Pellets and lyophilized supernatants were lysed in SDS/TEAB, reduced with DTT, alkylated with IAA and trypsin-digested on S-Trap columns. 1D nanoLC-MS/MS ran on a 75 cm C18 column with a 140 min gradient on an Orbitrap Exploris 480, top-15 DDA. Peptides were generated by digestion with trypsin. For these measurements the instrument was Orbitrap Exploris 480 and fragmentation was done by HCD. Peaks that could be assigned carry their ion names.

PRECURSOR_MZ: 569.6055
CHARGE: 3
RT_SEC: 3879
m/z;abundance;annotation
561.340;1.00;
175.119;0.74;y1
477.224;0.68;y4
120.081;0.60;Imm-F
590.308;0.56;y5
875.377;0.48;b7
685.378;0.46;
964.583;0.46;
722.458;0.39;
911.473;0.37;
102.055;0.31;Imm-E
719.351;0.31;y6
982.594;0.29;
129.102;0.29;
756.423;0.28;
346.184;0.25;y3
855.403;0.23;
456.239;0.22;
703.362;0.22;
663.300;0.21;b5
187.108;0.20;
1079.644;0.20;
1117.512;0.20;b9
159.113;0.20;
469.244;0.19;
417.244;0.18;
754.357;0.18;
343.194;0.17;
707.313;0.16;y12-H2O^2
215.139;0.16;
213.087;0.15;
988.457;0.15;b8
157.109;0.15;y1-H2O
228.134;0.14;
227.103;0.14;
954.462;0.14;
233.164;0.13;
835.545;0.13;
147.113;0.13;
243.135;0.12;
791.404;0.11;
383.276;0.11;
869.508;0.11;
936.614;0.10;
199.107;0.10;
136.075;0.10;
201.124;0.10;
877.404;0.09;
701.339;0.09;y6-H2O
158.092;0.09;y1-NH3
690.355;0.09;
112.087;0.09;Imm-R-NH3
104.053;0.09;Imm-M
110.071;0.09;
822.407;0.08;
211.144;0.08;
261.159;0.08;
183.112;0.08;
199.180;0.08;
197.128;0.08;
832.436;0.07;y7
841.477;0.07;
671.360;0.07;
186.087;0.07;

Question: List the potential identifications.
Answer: KFEEEPDLEIMNGR
Match confidence: confident
Alternatives: none found